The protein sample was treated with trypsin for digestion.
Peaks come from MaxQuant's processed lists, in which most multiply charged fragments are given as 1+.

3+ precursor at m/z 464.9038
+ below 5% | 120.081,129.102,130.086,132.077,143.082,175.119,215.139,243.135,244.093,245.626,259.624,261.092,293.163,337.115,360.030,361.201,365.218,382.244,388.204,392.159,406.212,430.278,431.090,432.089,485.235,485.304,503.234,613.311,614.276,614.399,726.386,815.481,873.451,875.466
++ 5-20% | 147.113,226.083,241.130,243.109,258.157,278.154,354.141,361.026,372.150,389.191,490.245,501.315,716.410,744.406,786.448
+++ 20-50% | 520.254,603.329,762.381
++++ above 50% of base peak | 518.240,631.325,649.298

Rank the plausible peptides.
TRMELLENQMK 99%

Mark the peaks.
147.113 (y(1) +K), 278.154 (y(2) +M), 406.212 (y(3) +Q), 520.254 (y(4) +N), 649.298 (y(5) +E), 762.381 (y(6) +L), 875.466 (y(7) +L), 258.157 (b(2) +TR), 518.240 (b(4) +ME), 259.624 (b(4)++), 631.325 (b(5) +L), 744.406 (b(6) +L), 873.451 (b(7) +E), 129.102 (y(1)-H2O), 130.086 (y(1)-NH3), 388.204 (y(3)-H2O), 241.130 (b(2)-NH3), 613.311 (b(5)-H2O), 361.201 (a(3)), 490.245 (a(4)), 603.329 (a(5)), 716.410 (a(6)), 215.139 (internal-EL-CO), 226.083 (internal-EN-H2O), 243.109 (internal-NQ), 243.135 (internal-EL), 244.093 (internal-EN), 261.092 (internal-ME), 354.141 (internal-ENQ-H2O), 372.150 (internal-ENQ), 485.235 (internal-LENQ)

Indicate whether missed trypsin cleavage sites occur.
Count: 1. Location: after R2.

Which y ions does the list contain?
y1, y2, y3, y4, y5, y6 and y7.